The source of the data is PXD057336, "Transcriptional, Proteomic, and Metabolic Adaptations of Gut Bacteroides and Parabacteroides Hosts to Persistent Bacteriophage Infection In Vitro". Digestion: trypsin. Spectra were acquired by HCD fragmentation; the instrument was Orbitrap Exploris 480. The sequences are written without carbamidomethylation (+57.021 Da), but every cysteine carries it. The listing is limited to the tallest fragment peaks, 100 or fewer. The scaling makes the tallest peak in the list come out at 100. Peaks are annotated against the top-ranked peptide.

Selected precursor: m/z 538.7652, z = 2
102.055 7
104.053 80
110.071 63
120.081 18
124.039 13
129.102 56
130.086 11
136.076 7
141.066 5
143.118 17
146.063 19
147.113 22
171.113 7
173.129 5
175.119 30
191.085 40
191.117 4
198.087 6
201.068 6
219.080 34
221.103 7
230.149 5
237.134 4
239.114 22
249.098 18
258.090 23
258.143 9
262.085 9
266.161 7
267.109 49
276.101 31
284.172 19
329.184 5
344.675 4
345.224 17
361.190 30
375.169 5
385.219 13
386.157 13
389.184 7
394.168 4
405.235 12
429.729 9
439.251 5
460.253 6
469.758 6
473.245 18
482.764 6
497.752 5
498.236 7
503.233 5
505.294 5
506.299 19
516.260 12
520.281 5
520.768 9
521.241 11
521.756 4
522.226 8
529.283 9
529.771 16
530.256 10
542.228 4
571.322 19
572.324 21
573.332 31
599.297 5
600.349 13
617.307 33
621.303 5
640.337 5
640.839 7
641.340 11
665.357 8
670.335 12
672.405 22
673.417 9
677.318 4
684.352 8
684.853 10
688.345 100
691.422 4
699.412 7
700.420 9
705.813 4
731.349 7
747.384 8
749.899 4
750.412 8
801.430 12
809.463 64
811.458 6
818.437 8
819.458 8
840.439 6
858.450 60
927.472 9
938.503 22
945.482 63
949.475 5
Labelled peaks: 688.35 -> y6, 104.05 -> Imm-M, 110.07 -> Imm-H, 945.48 -> y9, 858.45 -> y8, 129.10 -> y1-H2O, 191.09 -> a2, 219.08 -> b2, 617.31 -> y5, 276.10 -> b3, 361.19 -> a4, 258.09 -> b3-H2O, 147.11 -> y1, 239.11 -> TH internal, 284.17 -> y2, 473.25 -> y9²⁺, 143.12 -> GI-CO internal, 385.22 -> y3, 670.34 -> y6-H2O, 516.26 -> y4, 801.43 -> y7, 130.09 -> y1-NH3, 530.26 -> p-NH3²⁺, 429.73 -> y8²⁺, 258.14 -> SGI internal, 927.47 -> y9-H2O, 171.11 -> GI internal, 221.10 -> TH-H2O internal, 266.16 -> y2-H2O, 389.18 -> b4, 201.07 -> b2-H2O, 840.44 -> y8-H2O, 329.18 -> SGIA internal, 599.30 -> y5-H2O, 344.68 -> y6²⁺
Top candidate: MSGIATMTHK 99%
Theoretical neutral mass: 1075.5154 Da | Error: +0.4 ppm | Intensity explained: 54% | Backbone bonds with an ion: 9 of 9 | Measured neutral mass: 1075.516 Da | Stretches of unproven order: none